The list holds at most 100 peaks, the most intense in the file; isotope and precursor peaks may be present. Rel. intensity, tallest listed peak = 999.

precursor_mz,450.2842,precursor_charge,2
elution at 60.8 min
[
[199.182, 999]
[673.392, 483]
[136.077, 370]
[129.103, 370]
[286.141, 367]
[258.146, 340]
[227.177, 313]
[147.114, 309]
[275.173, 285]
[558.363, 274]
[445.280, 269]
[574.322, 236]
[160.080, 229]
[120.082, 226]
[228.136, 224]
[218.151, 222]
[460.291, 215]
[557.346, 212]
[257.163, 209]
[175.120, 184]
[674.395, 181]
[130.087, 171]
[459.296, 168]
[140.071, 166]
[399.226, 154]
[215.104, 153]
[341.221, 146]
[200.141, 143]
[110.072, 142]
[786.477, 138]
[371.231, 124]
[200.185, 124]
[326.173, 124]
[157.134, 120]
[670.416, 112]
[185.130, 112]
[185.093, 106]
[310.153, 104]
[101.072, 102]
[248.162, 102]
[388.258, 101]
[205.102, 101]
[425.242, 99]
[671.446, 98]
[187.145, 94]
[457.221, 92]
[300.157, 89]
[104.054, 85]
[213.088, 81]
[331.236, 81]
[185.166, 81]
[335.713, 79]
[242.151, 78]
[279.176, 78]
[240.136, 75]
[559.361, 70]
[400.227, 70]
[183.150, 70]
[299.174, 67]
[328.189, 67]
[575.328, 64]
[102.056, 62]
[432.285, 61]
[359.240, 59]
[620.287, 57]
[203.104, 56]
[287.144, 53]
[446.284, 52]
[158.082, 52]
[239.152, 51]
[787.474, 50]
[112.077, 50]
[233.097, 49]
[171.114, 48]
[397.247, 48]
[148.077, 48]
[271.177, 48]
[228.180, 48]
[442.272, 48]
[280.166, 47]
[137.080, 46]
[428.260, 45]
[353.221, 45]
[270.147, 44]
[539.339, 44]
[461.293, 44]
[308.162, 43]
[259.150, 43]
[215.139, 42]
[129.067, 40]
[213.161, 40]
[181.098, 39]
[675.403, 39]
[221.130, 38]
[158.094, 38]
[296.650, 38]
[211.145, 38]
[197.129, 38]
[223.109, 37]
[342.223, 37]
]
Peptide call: LLVDAIQK
Confidence in the match: 99%
Competing matches: none found
Calculated monoisotopic mass: 898.5488 Da | Mass error: +5.6 ppm | Intensity explained: 46% | Backbone bonds with an ion: 7 of 7 | Source protein: mitochondrial processing peptidase (MAS1, A0A1D8PCY8) | Location: 356-363 | Protein's organism: Candida albicans | Order not shown by the fragments: none
Ion assignments: 199.182: a2 | 673.392: y6 | 129.103: y1-H2O | 286.141: int VDA | 258.146: y2-NH3 | 227.177: b2 | 147.114: y1 | 275.173: y2 | 574.322: y5 | 257.163: y2-H2O | 674.395: y6 13C | 130.087: y1-NH3 | 459.296: y4 | 399.226: int LVDA | 786.477: y7 | 371.231: y3-NH3 | 200.185: a2 13C | 101.072: imm(Q) | 388.258: y3 | 300.157: int DAI | 400.227: int LVDA 13C | 328.189: int LVD | 575.328: y5 13C | 287.144: int VDA 13C | 787.474: y7 13C | 228.180: b2 13C | 442.272: y4-NH3 | 259.150: y2-NH3 13C | 675.403: y6 13C2

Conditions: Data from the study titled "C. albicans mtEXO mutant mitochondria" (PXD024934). Taxonomy: Candida albicans. Sample conditions: material: isolated mitochondria; extract: FASP trypsin digest. Digested with trypsin. Tandem mass spectra were obtained on LTQ Orbitrap Elite by means of HCD fragmentation.